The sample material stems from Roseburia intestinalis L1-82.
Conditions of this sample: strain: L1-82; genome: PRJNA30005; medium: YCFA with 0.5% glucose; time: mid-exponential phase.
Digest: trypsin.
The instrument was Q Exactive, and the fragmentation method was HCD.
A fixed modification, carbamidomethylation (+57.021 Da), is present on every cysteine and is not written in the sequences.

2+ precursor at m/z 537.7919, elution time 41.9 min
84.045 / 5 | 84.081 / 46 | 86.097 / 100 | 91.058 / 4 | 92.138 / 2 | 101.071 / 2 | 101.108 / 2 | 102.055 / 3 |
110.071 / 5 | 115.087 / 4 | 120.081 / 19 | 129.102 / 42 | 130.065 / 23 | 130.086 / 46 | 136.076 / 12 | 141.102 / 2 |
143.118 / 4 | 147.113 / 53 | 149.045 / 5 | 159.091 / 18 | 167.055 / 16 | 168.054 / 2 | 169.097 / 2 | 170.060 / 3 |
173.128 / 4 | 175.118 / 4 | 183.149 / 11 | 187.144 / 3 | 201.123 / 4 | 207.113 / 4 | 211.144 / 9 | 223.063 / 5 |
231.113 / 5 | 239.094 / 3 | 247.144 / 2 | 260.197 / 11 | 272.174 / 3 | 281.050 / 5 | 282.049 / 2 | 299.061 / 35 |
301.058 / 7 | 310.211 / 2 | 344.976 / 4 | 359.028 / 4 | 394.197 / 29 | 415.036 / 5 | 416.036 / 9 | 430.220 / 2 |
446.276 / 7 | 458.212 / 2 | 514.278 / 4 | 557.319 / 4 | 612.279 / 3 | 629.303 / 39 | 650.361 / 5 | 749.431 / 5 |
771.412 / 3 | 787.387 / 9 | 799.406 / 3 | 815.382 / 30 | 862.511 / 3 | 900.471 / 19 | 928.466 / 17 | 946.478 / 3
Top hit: [Gln->pyro-Glu]-QFVRDWLK
ID confidence: 99%
Calculated mass: 1073.5658 Da | Mass error: +3.2 ppm | Explained intensity: 64% | Source protein: Phosphoribosylaminoimidazole-succinocarboxamide synthase (purC, C7GDM8) | Protein positions: 263-270 | Protein's organism: Roseburia intestinalis | Measured neutral mass: 1073.569 Da | Order taken from the database: Q1-R4
Assignments: a1 at 84.045 | imm. K-NH3 at 84.081 | imm. L/I at 86.097 | imm. Q at 101.071 | imm. K at 101.108 | imm. F at 120.081 | y1-H2O at 129.102 | y1-NH3 at 130.086 | y1 at 147.113 | imm. W at 159.091 | a2 at 231.113 | FV internal at 247.144 | y2 at 260.197 | y3 at 446.276 | RDW internal at 458.212 | b4 at 514.278 | b5-NH3 at 612.279 | b5 at 629.303 | a6 at 787.387 | b6 at 815.382 | a7 at 900.471 | b7 at 928.466